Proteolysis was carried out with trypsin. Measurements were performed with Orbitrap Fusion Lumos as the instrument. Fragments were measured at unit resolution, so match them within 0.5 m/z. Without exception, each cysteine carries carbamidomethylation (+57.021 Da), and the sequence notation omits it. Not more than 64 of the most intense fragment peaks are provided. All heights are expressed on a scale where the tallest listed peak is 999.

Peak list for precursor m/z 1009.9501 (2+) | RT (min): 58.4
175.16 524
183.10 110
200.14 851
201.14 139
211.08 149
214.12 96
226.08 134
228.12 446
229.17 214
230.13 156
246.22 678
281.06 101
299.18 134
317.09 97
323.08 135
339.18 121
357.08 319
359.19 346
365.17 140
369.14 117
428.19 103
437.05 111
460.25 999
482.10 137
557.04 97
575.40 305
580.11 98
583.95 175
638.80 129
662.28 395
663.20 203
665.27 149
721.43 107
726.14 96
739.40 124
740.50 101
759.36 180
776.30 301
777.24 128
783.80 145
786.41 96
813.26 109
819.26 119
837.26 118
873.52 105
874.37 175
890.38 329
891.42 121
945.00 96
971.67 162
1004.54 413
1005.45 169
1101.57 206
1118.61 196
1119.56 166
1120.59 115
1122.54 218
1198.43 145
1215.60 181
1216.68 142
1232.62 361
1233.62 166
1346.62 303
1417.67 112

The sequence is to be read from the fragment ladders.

Precursor record: m/z 1009.9501 | charge 2+ | neutral mass 2017.886 Da.

The y series goes from the C-terminus, and its starting value is water plus a proton (19.018):
y1 175.16: +156.14 = R
y2 246.22: +71.06 = A
y3 359.19: +112.97 = L/I
y4 460.25: +101.06 = T
y5 575.40: +115.15 = D
y6 662.28: +86.88 = S
y7 776.30: +114.02 = N
y8 890.38: +114.08 = N
y9 1004.54: +114.16 = N
y10 1118.61: +114.07 = N
y11 1232.62: +114.01 = N
y12 1346.62: +114.00 = N
Going from the last y ion to the whole peptide (MH+): 672.27 = a gap, left open

b series read N-terminus first; origin at a proton (1.007):
b2 228.12: +227.11 = perhaps A + R, or K/Q + V, or L/I + N (order unknown)
b3 357.08: +128.96 = E

Between the cleavages of b 357.08 and y 1346.62, by the precursor mass: 316.20 = perhaps C(+57.02) + R (order unknown)

Partial sequence: [227.11 Da]E[316.20 Da]NNNNNNSDTLAR. L = Leu or Ile.

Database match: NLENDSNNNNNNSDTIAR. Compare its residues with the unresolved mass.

The gap of 227.11 is NL, calculated 227.127.
The gap of 316.20 is NDS, calculated 316.102.
The peptide's calculated mass is 2017.869 Da.

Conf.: very high
Labelled peaks: 175.16 y1; 200.14 a2; 211.08 b2-NH3; 228.12 b2; 246.22 y2; 339.18 b3-H2O; 357.08 b3; 359.19 y3; 460.25 y4; 575.40 y5; 662.28 y6; 663.20 y6 13C; 759.36 a7 or y7-NH3; 776.30 y7; 777.24 y7 13C; 873.52 a8 or y8-NH3; 890.38 y8; 891.42 y8 13C; 1004.54 y9; 1005.45 y9 13C; 1101.57 y10-NH3 or a10; 1118.61 y10; 1119.56 y10 13C; 1215.60 y11-NH3 or a11; 1232.62 y11; 1233.62 y11 13C; 1346.62 y12